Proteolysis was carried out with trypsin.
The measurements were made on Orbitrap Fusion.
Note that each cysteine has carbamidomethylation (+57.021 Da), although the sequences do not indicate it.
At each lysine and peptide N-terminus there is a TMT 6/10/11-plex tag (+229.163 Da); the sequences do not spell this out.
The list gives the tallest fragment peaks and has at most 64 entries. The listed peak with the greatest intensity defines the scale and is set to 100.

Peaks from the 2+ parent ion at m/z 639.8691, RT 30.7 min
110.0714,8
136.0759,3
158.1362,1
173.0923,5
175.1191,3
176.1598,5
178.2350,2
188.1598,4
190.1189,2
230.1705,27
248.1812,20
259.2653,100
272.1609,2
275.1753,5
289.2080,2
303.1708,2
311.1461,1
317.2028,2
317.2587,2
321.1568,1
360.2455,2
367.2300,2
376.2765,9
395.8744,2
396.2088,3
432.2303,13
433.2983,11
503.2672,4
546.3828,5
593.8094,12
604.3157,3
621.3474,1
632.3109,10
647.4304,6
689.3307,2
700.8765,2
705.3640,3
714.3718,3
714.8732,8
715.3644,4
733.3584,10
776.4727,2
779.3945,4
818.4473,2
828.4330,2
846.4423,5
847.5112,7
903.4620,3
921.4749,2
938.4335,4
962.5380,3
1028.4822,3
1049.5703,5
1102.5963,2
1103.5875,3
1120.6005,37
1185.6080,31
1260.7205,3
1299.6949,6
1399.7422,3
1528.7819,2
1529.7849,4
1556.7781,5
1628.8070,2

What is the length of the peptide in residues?
8 residues.

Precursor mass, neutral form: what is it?
Applying (m/z − 1.00728) × 2 yields 1277.724 Da.

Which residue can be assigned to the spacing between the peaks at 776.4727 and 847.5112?
Gap 71.0385: alanine (A), residue mass 71.0371.

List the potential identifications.
SDAETIGK (prob. 99%)

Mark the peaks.
* 230.17 = tag ion
* 272.16 = internal-TIG
* 289.21 = a1+
* 317.20 = b1+
* 376.28 = y1+
* 432.23 = b2+
* 433.30 = y2+
* 503.27 = b3+
* 546.38 = y3+
* 604.32 = a4+
* 632.31 = b4+
* 647.43 = y4+
* 705.36 = a5+
* 733.36 = b5+
* 776.47 = y5+
* 818.45 = a6+
* 828.43 = b6-H2O+
* 846.44 = b6+
* 847.51 = y6+
* 903.46 = b7+
* 962.54 = y7+

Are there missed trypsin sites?
None were missed.

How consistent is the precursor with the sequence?
Calculation gives m/z 639.8689, hence an error of +0.3 ppm.

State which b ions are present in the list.
b1, b2, b3, b4, b5, b6 and b7.

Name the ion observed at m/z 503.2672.
It is b3+ at m/z 503.2672: the first 3 residues (SDA), charge 1+.